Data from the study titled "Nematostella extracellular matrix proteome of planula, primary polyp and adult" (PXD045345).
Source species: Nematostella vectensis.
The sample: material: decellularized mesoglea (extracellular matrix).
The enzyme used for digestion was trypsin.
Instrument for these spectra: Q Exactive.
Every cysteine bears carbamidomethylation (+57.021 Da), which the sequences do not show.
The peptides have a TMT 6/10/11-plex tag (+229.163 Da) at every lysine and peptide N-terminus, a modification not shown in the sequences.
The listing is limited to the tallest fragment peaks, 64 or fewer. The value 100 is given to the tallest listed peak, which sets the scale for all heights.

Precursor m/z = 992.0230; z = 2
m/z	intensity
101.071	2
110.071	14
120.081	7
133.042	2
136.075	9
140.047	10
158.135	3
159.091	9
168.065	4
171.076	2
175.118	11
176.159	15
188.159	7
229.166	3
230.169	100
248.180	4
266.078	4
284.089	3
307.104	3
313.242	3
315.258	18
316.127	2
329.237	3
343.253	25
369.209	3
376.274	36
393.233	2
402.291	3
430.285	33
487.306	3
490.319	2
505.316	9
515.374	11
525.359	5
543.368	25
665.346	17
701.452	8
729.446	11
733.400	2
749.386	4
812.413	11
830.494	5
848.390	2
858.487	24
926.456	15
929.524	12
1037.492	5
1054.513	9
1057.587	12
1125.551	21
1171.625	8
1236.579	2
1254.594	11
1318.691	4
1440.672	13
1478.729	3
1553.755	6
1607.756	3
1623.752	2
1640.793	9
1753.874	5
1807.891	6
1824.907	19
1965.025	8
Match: LSLWEAQNFCEK
Confidence: secure
Also possible: none in contention
Modified residues: only the fixed ones | Monoisotopic mass: 1982.0337 Da | Error: -1.1 ppm | Share of listed intensity explained: 77% | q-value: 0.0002 | Species: Nematostella vectensis | Stretches of unproven order: none
Ion assignments:
| m/z | ion |
|---|---|
| 376.274 | y1 |
| 505.316 | y2 |
| 665.346 | y3 |
| 812.413 | y4 |
| 926.456 | y5 |
| 1054.513 | y6 |
| 1125.551 | y7 |
| 1254.594 | y8 |
| 1440.672 | y9 |
| 1553.755 | y10 |
| 1640.793 | y11 |
| 343.253 | b1 |
| 430.285 | b2 |
| 543.368 | b3 |
| 729.446 | b4 |
| 858.487 | b5 |
| 929.524 | b6 |
| 1057.587 | b7 |
| 1171.625 | b8 |
| 1318.691 | b9 |
| 1478.729 | b10 |
| 1607.756 | b11 |
| 487.306 | y2-H2O |
| 1037.492 | y6-NH3 |
| 1236.579 | y8-H2O |
| 1623.752 | y11-NH3 |
| 525.359 | b3-H2O |
| 315.258 | a1 |
| 402.291 | a2 |
| 515.374 | a3 |
| 701.452 | a4 |
| 830.494 | a5 |
| 316.127 | int WE |
| 101.071 | imm. Q |
| 120.081 | imm. F |
| 133.042 | imm. C(cam) |
| 159.091 | imm. W |
| 230.169 | intact tag |